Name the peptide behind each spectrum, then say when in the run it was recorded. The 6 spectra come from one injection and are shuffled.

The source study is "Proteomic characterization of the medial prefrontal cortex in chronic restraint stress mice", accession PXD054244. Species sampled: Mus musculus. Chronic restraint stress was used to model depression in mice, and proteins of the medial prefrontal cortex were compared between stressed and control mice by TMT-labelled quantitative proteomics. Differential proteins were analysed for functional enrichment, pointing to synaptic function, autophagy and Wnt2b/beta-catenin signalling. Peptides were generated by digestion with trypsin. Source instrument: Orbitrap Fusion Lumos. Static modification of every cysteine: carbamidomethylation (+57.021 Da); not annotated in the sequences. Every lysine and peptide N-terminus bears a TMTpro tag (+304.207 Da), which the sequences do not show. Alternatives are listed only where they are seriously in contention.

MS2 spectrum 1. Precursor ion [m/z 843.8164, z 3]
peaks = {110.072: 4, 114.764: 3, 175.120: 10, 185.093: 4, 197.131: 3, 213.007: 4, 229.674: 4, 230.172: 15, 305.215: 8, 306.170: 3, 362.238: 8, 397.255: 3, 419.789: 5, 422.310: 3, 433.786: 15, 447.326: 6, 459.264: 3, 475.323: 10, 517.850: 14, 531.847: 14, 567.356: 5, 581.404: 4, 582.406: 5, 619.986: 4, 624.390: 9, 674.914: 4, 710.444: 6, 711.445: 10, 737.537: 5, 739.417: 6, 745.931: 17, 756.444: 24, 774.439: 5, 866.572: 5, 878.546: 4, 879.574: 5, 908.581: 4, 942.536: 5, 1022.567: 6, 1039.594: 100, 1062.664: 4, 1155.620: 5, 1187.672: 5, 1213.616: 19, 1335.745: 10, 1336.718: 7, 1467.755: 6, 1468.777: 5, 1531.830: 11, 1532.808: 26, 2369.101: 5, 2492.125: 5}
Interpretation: KEPVANQDPVSPSLVQGR
Assignment confidence: 99%
Fragment assignments:
m/z 1039.594: y10
m/z 756.444: y7
m/z 745.931: b8++
m/z 433.786: b2++
m/z 531.847: b4++
m/z 175.120: y1
m/z 624.390: b6++
m/z 305.215: whole tag
m/z 1022.567: y10-NH3
m/z 739.417: y7-NH3
m/z 1467.755: y14
m/z 567.356: b5++
m/z 942.536: y9
m/z 866.572: b2
m/z 185.093: internal SP
m/z 1062.664: b4
m/z 459.264: y4
m/z 197.131: internal PV
Elution time: 29.9 minutes

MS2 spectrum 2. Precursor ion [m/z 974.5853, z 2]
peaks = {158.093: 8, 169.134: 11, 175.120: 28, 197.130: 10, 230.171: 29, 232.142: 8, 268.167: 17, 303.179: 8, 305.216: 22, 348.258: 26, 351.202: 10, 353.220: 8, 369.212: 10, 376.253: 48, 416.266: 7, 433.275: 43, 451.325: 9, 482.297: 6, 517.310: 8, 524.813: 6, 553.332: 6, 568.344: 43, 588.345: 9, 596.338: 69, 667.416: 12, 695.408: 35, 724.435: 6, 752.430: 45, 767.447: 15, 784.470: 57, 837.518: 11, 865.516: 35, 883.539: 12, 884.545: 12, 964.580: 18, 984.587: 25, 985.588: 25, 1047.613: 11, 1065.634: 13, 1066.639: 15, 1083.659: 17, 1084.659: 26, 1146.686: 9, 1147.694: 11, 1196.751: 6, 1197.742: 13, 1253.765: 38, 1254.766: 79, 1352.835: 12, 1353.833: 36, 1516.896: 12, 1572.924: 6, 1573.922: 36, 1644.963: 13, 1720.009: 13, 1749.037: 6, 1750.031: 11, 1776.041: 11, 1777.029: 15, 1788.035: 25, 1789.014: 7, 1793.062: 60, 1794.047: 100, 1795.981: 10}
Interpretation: AGYVGLVTVPVATLAGR
Assignment confidence: 99%
Fragment assignments:
m/z 596.338: b3
m/z 784.470: y8
m/z 376.253: b1
m/z 752.430: b5
m/z 433.275: b2
m/z 568.344: a3
m/z 1253.765: y13
m/z 865.516: b6
m/z 695.408: b4
m/z 175.120: y1
m/z 348.258: a1
m/z 985.588: y10 isotope
m/z 984.587: y10
m/z 305.216: whole tag
m/z 964.580: b7
m/z 1083.659: y11
m/z 268.167: internal PVA
m/z 1066.639: y11-NH3
m/z 767.447: y8-NH3
m/z 1065.634: b8
m/z 884.545: y9 isotope
m/z 667.416: a4
m/z 883.539: y9
m/z 1352.835: y14
m/z 1047.613: b8-H2O
m/z 169.134: internal VP-CO
m/z 837.518: a6
m/z 1147.694: b9-H2O isotope
m/z 369.212: internal PVAT
m/z 197.130: internal VP
m/z 588.345: y6
m/z 1146.686: b9-H2O
m/z 232.142: y2
m/z 158.093: y1-NH3
m/z 303.179: y3
m/z 517.310: y5
m/z 416.266: y4
m/z 1572.924: y16
m/z 1196.751: y12
m/z 724.435: a5
m/z 482.297: internal PVATL
Elution time: 52.8 minutes

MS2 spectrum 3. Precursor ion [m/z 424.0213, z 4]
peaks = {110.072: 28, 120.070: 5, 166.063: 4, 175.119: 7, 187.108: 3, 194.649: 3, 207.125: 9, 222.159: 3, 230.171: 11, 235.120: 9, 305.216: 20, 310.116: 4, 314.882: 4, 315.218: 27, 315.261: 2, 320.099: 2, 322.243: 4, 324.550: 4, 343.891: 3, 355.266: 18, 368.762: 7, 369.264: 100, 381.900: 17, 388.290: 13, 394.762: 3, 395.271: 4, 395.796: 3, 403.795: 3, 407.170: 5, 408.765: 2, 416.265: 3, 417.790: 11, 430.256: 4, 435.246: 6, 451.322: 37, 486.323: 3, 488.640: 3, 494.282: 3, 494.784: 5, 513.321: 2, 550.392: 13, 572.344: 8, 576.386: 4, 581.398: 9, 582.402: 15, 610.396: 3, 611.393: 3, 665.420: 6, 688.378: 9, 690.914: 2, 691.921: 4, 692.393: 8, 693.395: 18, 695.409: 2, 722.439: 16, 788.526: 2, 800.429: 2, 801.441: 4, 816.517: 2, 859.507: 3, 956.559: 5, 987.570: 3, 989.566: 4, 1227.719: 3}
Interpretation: KPHGDVK
Assignment confidence: 99%
Fragment assignments:
m/z 369.264: b1++
m/z 451.322: y1
m/z 110.072: immonium H
m/z 305.216: whole tag
m/z 381.900: b5+++
m/z 722.439: y4
m/z 550.392: y2
m/z 417.790: b2++
m/z 207.125: internal PH-CO
m/z 235.120: internal PH
m/z 572.344: b5++
m/z 665.420: y3
m/z 407.170: internal PHGD
m/z 956.559: y6
m/z 310.116: internal HGD
m/z 430.256: y5++
m/z 324.550: b3+++
m/z 486.323: b3++
m/z 859.507: y5
Elution time: 20.5 minutes

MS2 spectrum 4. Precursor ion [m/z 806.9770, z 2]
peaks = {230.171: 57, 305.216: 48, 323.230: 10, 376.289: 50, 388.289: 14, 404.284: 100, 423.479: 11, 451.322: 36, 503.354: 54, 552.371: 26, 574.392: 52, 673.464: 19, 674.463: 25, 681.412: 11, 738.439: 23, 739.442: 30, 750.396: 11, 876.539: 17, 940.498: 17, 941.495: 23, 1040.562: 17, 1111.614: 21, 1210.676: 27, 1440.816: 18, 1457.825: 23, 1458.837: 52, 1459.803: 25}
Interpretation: VVAVSDGETK
Assignment confidence: 99%
Fragment assignments:
m/z 404.284: b1
m/z 503.354: b2
m/z 574.392: b3
m/z 376.289: a1
m/z 305.216: whole tag
m/z 451.322: y1
m/z 552.371: y2
m/z 738.439: y4
m/z 673.464: b4
m/z 940.498: y6
m/z 681.412: y3
Elution time: 29.6 minutes

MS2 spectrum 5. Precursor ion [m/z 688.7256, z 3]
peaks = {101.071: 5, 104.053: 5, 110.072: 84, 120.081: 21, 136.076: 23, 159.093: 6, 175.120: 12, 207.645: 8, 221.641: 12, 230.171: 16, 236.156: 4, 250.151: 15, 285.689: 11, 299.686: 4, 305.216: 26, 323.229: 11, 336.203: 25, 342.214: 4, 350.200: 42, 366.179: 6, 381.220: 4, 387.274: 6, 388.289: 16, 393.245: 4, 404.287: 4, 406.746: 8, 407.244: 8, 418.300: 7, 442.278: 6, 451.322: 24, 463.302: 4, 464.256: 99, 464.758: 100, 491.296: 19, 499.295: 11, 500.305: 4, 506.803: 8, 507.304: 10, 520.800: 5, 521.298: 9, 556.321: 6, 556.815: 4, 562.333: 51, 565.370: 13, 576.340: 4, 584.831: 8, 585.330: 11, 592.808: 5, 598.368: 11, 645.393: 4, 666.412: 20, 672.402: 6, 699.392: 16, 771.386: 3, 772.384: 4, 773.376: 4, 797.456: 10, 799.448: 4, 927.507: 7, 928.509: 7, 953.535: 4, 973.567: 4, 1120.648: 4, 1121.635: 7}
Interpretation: WAHLDIAGVMTNK
Assignment confidence: 99%
Fragment assignments:
m/z 464.758: b5++ isotope
m/z 464.256: b5++
m/z 110.072: immonium H
m/z 562.333: b2
m/z 350.200: b3++
m/z 305.216: whole tag
m/z 451.322: y1
m/z 666.412: y3
m/z 491.296: b1
m/z 699.392: b3
m/z 565.370: y2
m/z 797.456: y4
m/z 407.244: b4++ isotope
m/z 406.746: b4++
m/z 584.831: b8++
m/z 928.509: b5 isotope
m/z 927.507: b5
m/z 159.093: immonium W
m/z 366.179: internal HLD
m/z 556.321: b7++
m/z 104.053: immonium M
m/z 520.800: b6++
m/z 953.535: y6
m/z 1120.648: y8-NH3
m/z 463.302: a1
Elution time: 46.5 minutes

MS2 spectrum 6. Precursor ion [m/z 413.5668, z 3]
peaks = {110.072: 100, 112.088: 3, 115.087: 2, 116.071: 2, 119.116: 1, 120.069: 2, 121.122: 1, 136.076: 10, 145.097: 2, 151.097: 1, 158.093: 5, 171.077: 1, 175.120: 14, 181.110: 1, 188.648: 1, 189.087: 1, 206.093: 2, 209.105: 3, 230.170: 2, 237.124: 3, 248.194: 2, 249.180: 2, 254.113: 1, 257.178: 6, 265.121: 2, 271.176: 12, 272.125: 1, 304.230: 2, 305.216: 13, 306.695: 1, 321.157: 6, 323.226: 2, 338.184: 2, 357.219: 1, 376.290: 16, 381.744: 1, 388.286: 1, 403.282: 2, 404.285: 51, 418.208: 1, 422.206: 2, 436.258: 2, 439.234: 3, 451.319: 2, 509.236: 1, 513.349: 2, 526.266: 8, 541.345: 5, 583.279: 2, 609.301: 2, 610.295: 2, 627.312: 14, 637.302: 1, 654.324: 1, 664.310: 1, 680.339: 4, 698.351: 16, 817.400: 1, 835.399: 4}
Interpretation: VHATSTYR
Assignment confidence: 99%
Fragment assignments:
m/z 110.072: immonium H
m/z 404.285: b1
m/z 376.290: a1
m/z 698.351: y6
m/z 627.312: y5
m/z 175.120: y1
m/z 305.216: whole tag
m/z 271.176: b2++
m/z 136.076: immonium Y
m/z 526.266: y4
m/z 321.157: y2-NH3
m/z 158.093: y1-NH3
m/z 541.345: b2
m/z 680.339: y6-H2O
m/z 237.124: internal TY-CO
m/z 209.105: internal HA
m/z 112.088: immonium R-NH3
m/z 439.234: y3
m/z 513.349: a2
m/z 338.184: y2
m/z 609.301: y5-H2O
m/z 422.206: y3-NH3
m/z 265.121: internal TY
m/z 817.400: y7-H2O
m/z 181.110: internal HA-CO
m/z 418.208: y7++
m/z 357.219: b4++
m/z 189.087: internal TS
m/z 306.695: b3++
m/z 509.236: y4-NH3
m/z 171.077: internal TS-H2O
Elution time: 19.2 minutes